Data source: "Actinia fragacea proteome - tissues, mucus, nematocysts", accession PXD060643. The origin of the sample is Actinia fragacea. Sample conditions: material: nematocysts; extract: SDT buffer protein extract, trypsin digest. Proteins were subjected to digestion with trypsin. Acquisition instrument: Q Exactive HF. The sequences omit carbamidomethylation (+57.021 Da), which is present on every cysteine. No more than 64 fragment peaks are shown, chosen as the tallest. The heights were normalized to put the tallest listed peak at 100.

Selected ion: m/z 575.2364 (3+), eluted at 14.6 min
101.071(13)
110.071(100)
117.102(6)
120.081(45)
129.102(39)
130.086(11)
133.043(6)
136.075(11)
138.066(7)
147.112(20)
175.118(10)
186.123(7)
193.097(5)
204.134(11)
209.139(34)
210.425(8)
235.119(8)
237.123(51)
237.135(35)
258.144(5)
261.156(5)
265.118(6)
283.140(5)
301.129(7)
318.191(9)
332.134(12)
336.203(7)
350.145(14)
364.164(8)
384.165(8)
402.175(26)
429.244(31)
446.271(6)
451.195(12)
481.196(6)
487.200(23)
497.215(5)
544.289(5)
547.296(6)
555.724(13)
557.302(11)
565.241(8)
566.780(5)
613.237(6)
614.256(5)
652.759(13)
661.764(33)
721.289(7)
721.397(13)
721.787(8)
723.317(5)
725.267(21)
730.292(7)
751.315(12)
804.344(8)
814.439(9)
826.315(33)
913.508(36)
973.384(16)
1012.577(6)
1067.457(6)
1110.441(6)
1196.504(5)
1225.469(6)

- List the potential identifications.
  TYHPDHFTCNSCGK
Chance of being right: 99%
Other candidates: none close

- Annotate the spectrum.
  * 110.071 = Imm-H
* 120.081 = Imm-F
* 129.102 = y1-H2O+
* 130.086 = y1-NH3+
* 133.043 = Imm-C(cam)
* 136.075 = Imm-Y
* 147.112 = y1+
* 186.123 = y2-H2O+
* 204.134 = y2+
* 235.119 = internal HP
* 237.123 = a2+
* 265.118 = b2+
* 301.129 = internal YH
* 350.145 = internal HPD
* 364.164 = y3+
* 384.165 = b3-H2O+
* 402.175 = b3+
* 451.195 = y4+
* 487.200 = y8++
* 497.215 = internal PDHF
* 555.724 = y9++
* 565.241 = y5+
* 613.237 = y10++
* 614.256 = b5+
* 652.759 = y11-H2O++
* 661.764 = y11++
* 721.289 = y12-H2O++
* 721.787 = y12-NH3++
* 723.317 = a6+
* 725.267 = y6+
* 730.292 = y12++
* 751.315 = b6+
* 826.315 = y7+
* 973.384 = y8+
* 1110.441 = y9+
* 1225.469 = y10+

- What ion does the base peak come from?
  The ion at m/z 110.071 is Imm-H, corresponding to the immonium ion of histidine.

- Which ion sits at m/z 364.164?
  mz=364.164; ion=y3+; description=the last 3 residues (CGK), charge 1+